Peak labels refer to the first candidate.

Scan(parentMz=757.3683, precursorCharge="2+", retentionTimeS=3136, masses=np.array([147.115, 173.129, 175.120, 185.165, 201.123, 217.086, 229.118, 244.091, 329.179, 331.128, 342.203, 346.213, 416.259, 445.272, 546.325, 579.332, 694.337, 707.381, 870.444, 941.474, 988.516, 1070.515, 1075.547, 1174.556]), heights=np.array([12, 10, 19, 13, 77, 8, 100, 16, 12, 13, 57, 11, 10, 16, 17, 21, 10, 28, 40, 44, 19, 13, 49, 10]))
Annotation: 175.120 -> y1 +R; 416.259 -> y4 +AAV; 579.332 -> y5 +Y; 707.381 -> y6 +Q; 870.444 -> y7 +Y; 941.474 -> y8 +A; 1070.515 -> y9 +E; 201.123 -> b2 +IS; 173.129 -> a2; 244.091 -> int(EN)
Matches: {"ISENEAYQYAAVR": 0.99}
Monoisotopic mass: 1512.7209 Da | Precursor mass error: +0.8 ppm | Share of listed intensity explained: 45% | Bond coverage: 8 of 12 | Protein match: Glucose-6-phosphate isomerase (pgi, Q97NG0) | Residues: 246-258 | Organism: Streptococcus pneumoniae | Order taken from the database: I1-S2, E3-N4, A10-V12

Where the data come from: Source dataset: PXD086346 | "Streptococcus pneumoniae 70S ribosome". Origin (species): Streptococcus pneumoniae TIGR4. The study checks for ribosomal protein bL27 and its N-terminal processing in purified 70S ribosomes of Streptococcus pneumoniae. Ribosomes from wild-type TIGR4 are compared with those from a TIGR4 mutant lacking the Prp protease, one run each. The sample: strain: TIGR4; material: purified 70S ribosome; extract: in-gel trypsin digest, three gel slices. Proteins were proteolysed with trypsin. The experiment used Q Exactive HF as its mass spectrometer.